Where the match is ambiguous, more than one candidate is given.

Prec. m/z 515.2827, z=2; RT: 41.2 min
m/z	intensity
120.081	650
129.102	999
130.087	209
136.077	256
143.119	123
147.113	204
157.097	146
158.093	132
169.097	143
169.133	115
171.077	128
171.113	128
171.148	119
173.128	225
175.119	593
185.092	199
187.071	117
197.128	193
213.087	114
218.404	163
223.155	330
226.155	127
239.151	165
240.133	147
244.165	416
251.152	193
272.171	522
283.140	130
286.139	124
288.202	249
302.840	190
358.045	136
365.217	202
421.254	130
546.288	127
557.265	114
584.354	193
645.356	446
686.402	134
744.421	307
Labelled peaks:
- y1 +R, 175.119
- y2 +I, 288.202
- y4 +EE, 546.288
- y5 +V, 645.356
- y6 +V, 744.421
- b2 +AD, 187.071
- b3 +V, 286.139
- y1-NH3, 158.093
Top candidate: ADVVVEEIR
Match confidence: high, 99%
Modified residues: none
Formula: C44H76N12O16
Theoretical neutral mass: 1028.5502 Da
Precursor error: +0.6 ppm
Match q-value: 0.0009
Observed mass: 1028.551 Da
Specificity: one end was not made by the enzyme

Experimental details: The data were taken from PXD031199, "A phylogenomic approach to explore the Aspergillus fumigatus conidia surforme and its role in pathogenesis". The proteins were cleaved with trypsin. Mass spectrometer used: Q Exactive HF.